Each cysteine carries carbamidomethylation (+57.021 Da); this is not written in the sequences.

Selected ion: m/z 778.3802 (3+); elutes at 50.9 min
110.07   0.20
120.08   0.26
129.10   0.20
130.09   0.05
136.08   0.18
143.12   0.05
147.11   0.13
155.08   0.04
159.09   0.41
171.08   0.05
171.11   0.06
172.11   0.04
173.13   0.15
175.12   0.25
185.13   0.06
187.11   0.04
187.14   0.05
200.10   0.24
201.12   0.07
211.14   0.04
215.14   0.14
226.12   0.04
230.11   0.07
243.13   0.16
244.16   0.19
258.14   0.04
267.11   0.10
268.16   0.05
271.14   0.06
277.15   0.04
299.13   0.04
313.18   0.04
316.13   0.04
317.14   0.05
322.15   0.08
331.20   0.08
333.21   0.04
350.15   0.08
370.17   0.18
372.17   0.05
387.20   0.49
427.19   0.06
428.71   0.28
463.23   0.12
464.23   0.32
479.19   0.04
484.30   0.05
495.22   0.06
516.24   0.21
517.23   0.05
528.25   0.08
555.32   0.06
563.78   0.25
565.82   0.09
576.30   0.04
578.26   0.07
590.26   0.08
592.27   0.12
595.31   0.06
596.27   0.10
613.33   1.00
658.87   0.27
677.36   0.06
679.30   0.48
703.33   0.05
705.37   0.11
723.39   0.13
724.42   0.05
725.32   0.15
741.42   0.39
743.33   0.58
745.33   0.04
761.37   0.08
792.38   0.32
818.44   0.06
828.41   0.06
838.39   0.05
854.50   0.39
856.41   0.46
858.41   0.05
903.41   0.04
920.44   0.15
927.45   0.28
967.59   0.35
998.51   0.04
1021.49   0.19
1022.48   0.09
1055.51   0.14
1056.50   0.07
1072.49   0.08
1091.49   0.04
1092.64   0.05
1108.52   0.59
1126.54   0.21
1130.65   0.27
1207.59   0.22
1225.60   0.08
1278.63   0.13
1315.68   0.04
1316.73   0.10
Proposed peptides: {"HELDTFLAQAVSTQLYEPDR": "99%"}
Chemical formula: C103H157N27O35
Precursor mass error: -6.3 ppm
Intensity explained: 57%
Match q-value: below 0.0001
Protein match: Constitutive coactivator of PPAR-gamma-like protein 2 (FAM120C, Q9NX05)
Organism: Homo sapiens
Order not shown by the fragments: H1-E2, L3-D4, P18-D19
Peaks accounted for: immonium H 110.07, immonium F 120.08, immonium Y 136.08, internal-AV-CO 143.12, internal-AV 171.11, internal-AQ-CO 172.11, y1 175.12, internal-LA 185.13, internal-VS 187.11, internal-AQ 200.10, internal-EL-CO 215.14, internal-TQ 230.11, internal-EL 243.13, internal-AVS 258.14, b2 267.11, internal-AQA 271.14, internal-LY 277.15, internal-STQ-H2O 299.13, internal-STQ 317.14, y3-NH3 370.17, b6²⁺ 372.17, y3 387.20, b7²⁺ 428.71, b8²⁺ 464.23, b4 495.22, y4 516.24, b9²⁺ 528.25, b10²⁺ 563.78, b5-H2O 578.26, b5 596.27, y5 679.30, b6-H2O 725.32, b6 743.33, y6 792.38, a7 828.41, b7-H2O 838.39, b7 856.41, y7-NH3 903.41, y7 920.44, b8 927.45, y8 1021.49, b9 1055.51, y9-NH3 1091.49, y9 1108.52, b10 1126.54, y10 1207.59, b11 1225.60, y11 1278.63

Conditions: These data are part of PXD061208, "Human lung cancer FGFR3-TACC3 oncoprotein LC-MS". The sample was taken from Homo sapiens. The protease used was trypsin. Fragmentation by HCD; spectra measured on Orbitrap Exploris 480.